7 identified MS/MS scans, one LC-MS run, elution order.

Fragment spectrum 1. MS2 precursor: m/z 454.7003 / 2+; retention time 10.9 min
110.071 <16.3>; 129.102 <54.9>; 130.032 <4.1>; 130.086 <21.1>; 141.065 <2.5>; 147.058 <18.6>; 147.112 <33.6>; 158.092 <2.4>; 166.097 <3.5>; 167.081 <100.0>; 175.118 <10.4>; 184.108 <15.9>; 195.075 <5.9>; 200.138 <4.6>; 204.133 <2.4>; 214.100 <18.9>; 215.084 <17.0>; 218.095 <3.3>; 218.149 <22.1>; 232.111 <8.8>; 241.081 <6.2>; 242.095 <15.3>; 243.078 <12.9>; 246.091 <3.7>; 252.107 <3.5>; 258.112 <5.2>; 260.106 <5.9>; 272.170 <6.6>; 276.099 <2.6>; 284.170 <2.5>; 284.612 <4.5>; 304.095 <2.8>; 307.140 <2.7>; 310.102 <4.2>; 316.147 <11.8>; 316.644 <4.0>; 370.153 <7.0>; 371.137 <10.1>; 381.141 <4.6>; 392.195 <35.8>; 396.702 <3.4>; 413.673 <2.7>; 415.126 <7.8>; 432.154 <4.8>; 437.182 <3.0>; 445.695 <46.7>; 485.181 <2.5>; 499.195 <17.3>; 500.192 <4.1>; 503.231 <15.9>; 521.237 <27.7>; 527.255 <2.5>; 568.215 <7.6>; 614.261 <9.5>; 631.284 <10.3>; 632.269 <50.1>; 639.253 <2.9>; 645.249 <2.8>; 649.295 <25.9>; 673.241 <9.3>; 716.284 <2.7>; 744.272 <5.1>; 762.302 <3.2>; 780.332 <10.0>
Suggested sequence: QMQEC[+71.0371]AK (probable, 90%)
Ion assignments: 129.102 (y1-H2O) | 632.269 (y5-NH3) | 445.695 (parent-H2O++) | 392.195 (y3) | 147.112 (y1) | 521.237 (y4) | 649.295 (y5) | 218.149 (y2) | 130.086 (y1-NH3) | 499.195 (b4-H2O) | 503.231 (y4-H2O) | 242.095 (b2-H2O) | 243.078 (b2-NH3) | 316.147 (y5-H2O++) | 631.284 (y5-H2O) | 371.137 (b3-NH3) | 780.332 (y6) | 673.241 (b5-H2O) | 232.111 (a2) | 370.153 (b3-H2O) | 260.106 (b2) | 744.272 (b6-H2O) | 432.154 (int(QEC[+71.0371])) | 200.138 (y2-H2O) | 246.091 (int(C[+71.0371]A)) | 218.095 (int(C[+71.0371]A-CO)) | 304.095 (int(EC[+71.0371])) | 276.099 (int(EC[+71.0371]-CO))

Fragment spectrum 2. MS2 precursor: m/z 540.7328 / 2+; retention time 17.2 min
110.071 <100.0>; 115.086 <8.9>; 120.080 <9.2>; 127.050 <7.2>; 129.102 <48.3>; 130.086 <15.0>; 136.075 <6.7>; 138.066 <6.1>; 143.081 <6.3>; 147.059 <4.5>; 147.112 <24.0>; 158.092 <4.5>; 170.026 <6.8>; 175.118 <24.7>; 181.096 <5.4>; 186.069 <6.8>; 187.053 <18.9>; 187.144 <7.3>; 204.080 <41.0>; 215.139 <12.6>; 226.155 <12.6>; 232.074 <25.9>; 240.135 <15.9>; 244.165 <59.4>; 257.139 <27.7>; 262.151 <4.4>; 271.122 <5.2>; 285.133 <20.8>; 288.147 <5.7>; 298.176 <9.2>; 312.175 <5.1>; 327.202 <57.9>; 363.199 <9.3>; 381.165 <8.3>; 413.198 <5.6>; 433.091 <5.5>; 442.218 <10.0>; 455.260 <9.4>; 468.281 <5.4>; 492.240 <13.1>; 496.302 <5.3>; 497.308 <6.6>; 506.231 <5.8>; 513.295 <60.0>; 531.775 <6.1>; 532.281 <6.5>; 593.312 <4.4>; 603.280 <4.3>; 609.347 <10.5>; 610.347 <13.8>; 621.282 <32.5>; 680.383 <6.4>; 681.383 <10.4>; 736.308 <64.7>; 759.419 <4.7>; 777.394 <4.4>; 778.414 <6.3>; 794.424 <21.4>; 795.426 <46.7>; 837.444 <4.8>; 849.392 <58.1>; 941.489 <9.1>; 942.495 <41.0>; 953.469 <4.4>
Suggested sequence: GC[+71.0371]LDEETSR (probable, 90%)
Ion assignments: 736.308 (y6) | 849.392 (y7) | 204.080 (a2) | 621.282 (y5) | 232.074 (b2) | 175.118 (y1) | 492.240 (y4) | 363.199 (y3) | 158.092 (y1-NH3) | 262.151 (y2)
Probable co-eluting peptide: HFNAPSHIR [z=2] - 285.133 (b2) | 609.347 (y5) | 680.383 (y6) | 794.424 (y7) | 941.489 (y8)

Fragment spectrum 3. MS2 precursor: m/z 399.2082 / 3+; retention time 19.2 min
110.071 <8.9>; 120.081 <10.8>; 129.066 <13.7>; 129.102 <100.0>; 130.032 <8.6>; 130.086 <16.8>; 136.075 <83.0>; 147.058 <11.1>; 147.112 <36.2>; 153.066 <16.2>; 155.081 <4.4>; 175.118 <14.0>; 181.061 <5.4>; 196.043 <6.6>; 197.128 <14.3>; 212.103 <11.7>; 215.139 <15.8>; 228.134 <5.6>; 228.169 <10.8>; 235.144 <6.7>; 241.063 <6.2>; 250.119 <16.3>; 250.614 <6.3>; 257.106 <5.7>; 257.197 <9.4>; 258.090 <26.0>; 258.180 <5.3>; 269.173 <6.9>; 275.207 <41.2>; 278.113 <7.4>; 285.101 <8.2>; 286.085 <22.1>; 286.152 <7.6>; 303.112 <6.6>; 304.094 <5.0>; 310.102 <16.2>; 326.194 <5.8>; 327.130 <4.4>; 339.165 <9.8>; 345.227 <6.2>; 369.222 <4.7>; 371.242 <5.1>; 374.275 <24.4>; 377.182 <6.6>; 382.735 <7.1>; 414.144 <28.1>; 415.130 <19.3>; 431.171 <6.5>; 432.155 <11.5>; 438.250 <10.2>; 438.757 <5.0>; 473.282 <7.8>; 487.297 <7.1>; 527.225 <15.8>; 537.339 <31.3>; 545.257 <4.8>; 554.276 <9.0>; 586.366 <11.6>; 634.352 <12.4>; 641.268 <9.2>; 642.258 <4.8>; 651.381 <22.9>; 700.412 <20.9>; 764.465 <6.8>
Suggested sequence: QC[+71.0371]EINYVKK (probable, 90%)
Ion assignments: 129.102 (y1-H2O) | 136.075 (imm Y) | 275.207 (y2) | 147.112 (y1) | 537.339 (y4) | 414.144 (b3-H2O) | 374.275 (y3) | 651.381 (y5) | 286.085 (b2-NH3) | 415.130 (b3-NH3) | 130.086 (y1-NH3) | 250.119 (int(NY-CO)) | 527.225 (b4-H2O) | 634.352 (y5-NH3) | 432.155 (b3) | 228.169 (int(VK)) | 438.250 (y7-H2O++) | 257.197 (y2-H2O) | 641.268 (b5-H2O) | 285.101 (b2-H2O) | 278.113 (int(NY)) | 382.735 (y6++) | 269.173 (y4++) | 764.465 (y6) | 377.182 (int(NYV)) | 303.112 (b2) | 326.194 (y5++) | 228.134 (int(IN)) | 258.180 (y2-NH3) | 304.094 (int(C[+71.0371]E)) | 642.258 (b5-NH3)

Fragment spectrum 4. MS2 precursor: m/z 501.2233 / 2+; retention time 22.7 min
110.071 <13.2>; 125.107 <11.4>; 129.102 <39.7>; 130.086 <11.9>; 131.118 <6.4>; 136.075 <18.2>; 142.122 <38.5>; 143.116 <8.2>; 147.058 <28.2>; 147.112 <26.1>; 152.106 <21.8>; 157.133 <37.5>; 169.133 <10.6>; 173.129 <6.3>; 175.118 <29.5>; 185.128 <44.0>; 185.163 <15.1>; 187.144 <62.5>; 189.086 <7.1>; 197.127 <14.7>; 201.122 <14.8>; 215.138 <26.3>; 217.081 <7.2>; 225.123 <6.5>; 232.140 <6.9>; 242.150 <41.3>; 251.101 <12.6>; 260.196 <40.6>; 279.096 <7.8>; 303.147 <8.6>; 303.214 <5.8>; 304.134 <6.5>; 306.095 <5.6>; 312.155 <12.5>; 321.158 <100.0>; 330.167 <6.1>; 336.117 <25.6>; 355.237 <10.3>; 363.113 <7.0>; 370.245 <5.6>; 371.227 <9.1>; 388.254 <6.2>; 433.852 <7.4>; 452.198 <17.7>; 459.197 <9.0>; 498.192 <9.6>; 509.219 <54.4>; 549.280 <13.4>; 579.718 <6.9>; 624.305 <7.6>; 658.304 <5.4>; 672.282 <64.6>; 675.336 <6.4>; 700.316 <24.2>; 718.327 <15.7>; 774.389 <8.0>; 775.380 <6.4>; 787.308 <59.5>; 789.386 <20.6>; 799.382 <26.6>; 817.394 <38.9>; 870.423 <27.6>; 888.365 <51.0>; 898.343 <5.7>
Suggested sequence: LTDYGMC[+71.0371]K (probable, 90%)
Ion assignments: 321.158 (y2) | 672.282 (y5) | 187.144 (a2) | 787.308 (y6) | 509.219 (y4) | 129.102 (y1-H2O) | 215.138 (b2) | 147.112 (y1) | 336.117 (int(DYG)) | 136.075 (imm Y) | 452.198 (y3) | 197.127 (b2-H2O) | 251.101 (int(DY-CO)) | 312.155 (b3-H2O) | 130.086 (y1-NH3) | 303.147 (y2-H2O) | 279.096 (int(DY)) | 217.081 (int(TD)) | 189.086 (int(TD-CO)) | 363.113 (int(GMC[+71.0371])) | 304.134 (y2-NH3) | 330.167 (b3) | 306.095 (int(MC[+71.0371]))

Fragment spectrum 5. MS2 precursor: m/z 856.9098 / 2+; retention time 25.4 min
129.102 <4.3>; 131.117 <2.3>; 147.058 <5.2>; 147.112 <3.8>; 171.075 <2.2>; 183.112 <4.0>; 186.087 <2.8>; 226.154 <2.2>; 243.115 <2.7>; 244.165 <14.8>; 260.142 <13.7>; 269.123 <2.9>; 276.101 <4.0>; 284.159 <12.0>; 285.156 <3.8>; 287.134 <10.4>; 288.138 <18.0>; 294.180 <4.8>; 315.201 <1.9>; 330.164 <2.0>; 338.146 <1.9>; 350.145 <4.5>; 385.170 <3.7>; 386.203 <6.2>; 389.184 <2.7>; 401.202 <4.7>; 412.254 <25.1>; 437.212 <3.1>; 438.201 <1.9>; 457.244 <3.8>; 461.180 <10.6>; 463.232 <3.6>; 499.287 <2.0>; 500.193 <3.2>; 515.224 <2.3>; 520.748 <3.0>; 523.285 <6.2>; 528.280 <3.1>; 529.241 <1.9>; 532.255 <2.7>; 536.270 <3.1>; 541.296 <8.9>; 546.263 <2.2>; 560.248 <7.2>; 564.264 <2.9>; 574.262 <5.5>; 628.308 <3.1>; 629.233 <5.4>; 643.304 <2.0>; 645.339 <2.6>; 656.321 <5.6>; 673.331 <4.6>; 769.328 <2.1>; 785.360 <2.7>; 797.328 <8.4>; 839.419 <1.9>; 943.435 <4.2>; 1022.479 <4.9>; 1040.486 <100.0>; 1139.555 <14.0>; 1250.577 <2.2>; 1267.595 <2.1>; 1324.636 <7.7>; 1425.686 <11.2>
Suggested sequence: IC[+71.0371]TGQVPSAEDEPAPK (probable, 90%)
Ion assignments: 1040.486 (y10) | 412.254 (y4) | 288.138 (b2) | 244.165 (y2) | 1139.555 (y11) | 260.142 (a2) | 284.159 (int(VPS)) | 1425.686 (y14) | 461.180 (int(C[+71.0371]TGQ)) | 287.134 (int(TGQ)) | 541.296 (y5) | 1324.636 (y13) | 523.285 (y5-H2O) | 386.203 (int(TGQV)) | 656.321 (y6) | 574.262 (b5) | 1022.479 (y10-H2O) | 673.331 (b6) | 129.102 (y1-H2O) | 943.435 (y9) | 276.101 (int(C[+71.0371]T)) | 285.156 (int(GQV)) | 147.112 (y1) | 385.170 (int(PSAE)) | 520.748 (y10++) | 269.123 (int(TGQ-H2O)) | 186.087 (int(GQ)) | 389.184 (b3) | 785.360 (y7) | 645.339 (a6) | 1250.577 (y12-NH3) | 226.154 (y2-H2O) | 315.201 (y3)

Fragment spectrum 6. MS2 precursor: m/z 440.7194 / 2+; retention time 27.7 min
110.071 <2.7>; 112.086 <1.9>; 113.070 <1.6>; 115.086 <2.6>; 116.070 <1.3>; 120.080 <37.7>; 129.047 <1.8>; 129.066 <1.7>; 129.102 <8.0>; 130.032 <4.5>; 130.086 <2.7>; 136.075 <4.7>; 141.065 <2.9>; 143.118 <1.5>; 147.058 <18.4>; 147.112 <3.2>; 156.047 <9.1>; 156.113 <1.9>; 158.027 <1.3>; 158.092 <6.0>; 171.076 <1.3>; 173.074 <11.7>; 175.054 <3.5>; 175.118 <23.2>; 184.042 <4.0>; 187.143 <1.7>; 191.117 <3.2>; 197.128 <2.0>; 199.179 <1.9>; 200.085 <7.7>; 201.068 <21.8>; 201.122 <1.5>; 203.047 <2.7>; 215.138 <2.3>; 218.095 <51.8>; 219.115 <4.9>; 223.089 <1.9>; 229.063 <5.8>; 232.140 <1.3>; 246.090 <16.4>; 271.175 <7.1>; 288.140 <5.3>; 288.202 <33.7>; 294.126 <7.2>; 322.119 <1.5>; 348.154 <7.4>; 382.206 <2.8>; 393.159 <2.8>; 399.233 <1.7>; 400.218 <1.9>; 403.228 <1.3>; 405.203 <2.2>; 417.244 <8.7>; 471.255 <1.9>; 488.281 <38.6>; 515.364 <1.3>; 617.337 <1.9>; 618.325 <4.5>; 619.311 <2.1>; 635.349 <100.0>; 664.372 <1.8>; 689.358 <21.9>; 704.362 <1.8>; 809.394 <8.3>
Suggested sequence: AC[+71.0371]FAELR (probable, 90%)
Ion assignments: 635.349 (y5) | 218.095 (a2) | 488.281 (y4) | 120.080 (imm F) | 288.202 (y2) | 175.118 (y1) | 246.090 (b2) | 417.244 (y3) | 809.394 (y6) | 348.154 (int(FAE)) | 294.126 (int(C[+71.0371]F-CO)) | 271.175 (y2-NH3) | 158.092 (y1-NH3) | 618.325 (y5-NH3) | 393.159 (b3) | 405.203 (y6++) | 471.255 (y4-NH3) | 617.337 (y5-H2O) | 400.218 (y3-NH3) | 112.086 (imm R-NH3) | 399.233 (y3-H2O) | 322.119 (int(C[+71.0371]F))

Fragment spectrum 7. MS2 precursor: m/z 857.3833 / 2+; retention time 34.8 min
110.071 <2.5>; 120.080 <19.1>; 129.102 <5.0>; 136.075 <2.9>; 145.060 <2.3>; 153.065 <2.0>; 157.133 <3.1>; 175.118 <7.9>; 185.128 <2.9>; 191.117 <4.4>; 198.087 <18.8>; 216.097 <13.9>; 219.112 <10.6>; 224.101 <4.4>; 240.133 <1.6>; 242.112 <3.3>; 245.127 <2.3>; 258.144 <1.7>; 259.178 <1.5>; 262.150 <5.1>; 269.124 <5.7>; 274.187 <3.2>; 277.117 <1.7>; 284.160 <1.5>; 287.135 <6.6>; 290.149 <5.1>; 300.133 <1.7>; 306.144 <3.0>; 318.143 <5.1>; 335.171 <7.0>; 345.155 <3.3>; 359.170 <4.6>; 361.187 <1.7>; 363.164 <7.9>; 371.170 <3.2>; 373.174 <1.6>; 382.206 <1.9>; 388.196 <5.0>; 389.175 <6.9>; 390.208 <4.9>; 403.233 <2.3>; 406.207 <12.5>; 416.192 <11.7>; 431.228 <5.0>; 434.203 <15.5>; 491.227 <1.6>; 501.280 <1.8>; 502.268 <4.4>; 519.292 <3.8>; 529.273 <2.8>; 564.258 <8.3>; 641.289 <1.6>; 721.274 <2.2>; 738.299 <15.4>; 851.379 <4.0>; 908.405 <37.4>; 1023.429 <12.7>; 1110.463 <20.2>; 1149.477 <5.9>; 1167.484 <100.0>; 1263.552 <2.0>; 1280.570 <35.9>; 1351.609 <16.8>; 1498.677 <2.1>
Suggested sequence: GSAFAIGSDGLC[+71.0371]C[+71.0371]QSR (probable, 90%)
Ion assignments: 1167.484 (y10) | 908.405 (y7) | 1280.570 (y11) | 1110.463 (y9) | 120.080 (imm F) | 198.087 (b3-H2O) | 1351.609 (y12) | 434.203 (b5) | 738.299 (y5) | 216.097 (b3) | 1023.429 (y8) | 406.207 (a5) | 416.192 (b5-H2O) | 219.112 (int(AF)) | 564.258 (y4) | 363.164 (b4) | 175.118 (y1) | 335.171 (a4) | 1149.477 (y10-H2O) | 290.149 (int(AFA)) | 262.150 (y2) | 390.208 (y3) | 191.117 (int(AF-CO)) | 851.379 (y6) | 345.155 (b4-H2O) | 157.133 (int(AI-CO)) | 306.144 (int(SAF)) | 185.128 (int(AI)) | 529.273 (b6-H2O) | 245.127 (y2-NH3) | 403.233 (int(AFAI)) | 145.060 (b2) | 721.274 (y5-NH3) | 1498.677 (y13) | 1263.552 (y11-NH3) | 258.144 (int(IGS)) | 373.174 (int(IGSD)) | 240.133 (int(IGS-H2O))

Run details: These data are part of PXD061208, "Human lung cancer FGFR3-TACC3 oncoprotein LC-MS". The sample under study is from Homo sapiens. Sample details: strain: A549; material: cell lysate immunoprecipitate; genotype: FGFR3 overexpression; extract: anti-FLAG immunoprecipitation. Proteins were cut into peptides with trypsin. The measurements used Orbitrap Exploris 480 as the mass spectrometer and HCD for fragmentation.